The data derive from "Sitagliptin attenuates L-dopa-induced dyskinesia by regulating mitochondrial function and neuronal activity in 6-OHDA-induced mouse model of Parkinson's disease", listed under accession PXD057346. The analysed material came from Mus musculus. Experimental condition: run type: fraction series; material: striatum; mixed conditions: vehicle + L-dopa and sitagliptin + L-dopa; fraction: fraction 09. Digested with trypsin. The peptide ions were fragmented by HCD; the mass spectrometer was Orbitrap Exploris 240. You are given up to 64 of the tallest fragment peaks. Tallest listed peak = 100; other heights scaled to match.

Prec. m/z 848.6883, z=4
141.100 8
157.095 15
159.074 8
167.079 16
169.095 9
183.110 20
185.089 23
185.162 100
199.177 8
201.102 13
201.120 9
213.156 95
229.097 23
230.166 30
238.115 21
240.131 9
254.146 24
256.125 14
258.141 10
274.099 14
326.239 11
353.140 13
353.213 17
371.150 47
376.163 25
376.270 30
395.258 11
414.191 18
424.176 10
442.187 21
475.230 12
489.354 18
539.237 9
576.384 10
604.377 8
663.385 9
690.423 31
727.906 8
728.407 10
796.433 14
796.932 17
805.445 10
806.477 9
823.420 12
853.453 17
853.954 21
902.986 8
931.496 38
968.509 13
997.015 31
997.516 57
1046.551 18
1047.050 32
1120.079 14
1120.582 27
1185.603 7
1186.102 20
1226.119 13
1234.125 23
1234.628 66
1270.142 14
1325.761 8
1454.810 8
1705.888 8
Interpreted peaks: 376.27 (y1); 489.35 (y2); 576.38 (y3); 690.42 (y4); 805.45 (y5); 968.51 (y6); 1325.76 (y7); 663.39 (y7^2); 1454.81 (y8); 727.91 (y8^2); 796.43 (y9^2); 1705.89 (y10); 853.45 (y10^2); 902.99 (y11^2); 931.50 (y12^2); 997.02 (y13^2); 1046.55 (y14^2); 1120.08 (y15^2); 1185.60 (y16^2); 1234.13 (y17^2); 213.16 (b2); 326.24 (b3); 395.26 (b4-H2O); 185.16 (a2); 141.10 (int AP-CO); 157.10 (int GV); 159.07 (int SA); 167.08 (int PS-H2O); 169.10 (int AP); 183.11 (int IS-H2O); 185.09 (int PS); 201.10 (int PM-CO); 201.12 (int IS); 229.10 (int PM); 238.12 (int SAP-H2O); 256.13 (int SAP); 274.10 (int SAD); 371.15 (int PSAD); 376.16 (int PMF); 442.19 (int PSADA); 475.23 (int PMFV); 539.24 (int PSADAP); 230.17 (tag ion); 728.41 (y8^2 isotope); 796.93 (y9^2 isotope); 853.95 (y10^2 isotope); 997.52 (y13^2 isotope); 1047.05 (y14^2 isotope); 1120.58 (y15^2 isotope); 1186.10 (y16^2 isotope); 1234.63 (y17^2 isotope)
Rank 1: VIISAPSADAPMFVMGVNHEK[+229.1629]YDNSLK[+229.1629]
How sure: near certain
Lower-ranked matches: none close
PTMs: a TMT 6/10/11-plex tag on K21 and a TMT 6/10/11-plex tag on K27
Formula: C146[13C]8H245N35[15N]2O44S2
Monoisotopic mass: 3390.7722 Da
Precursor error: -14.2 ppm
Share of listed intensity explained: 87%
Cleavages seen: 19 of 26
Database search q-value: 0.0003
Precursor neutral mass: 3390.724 Da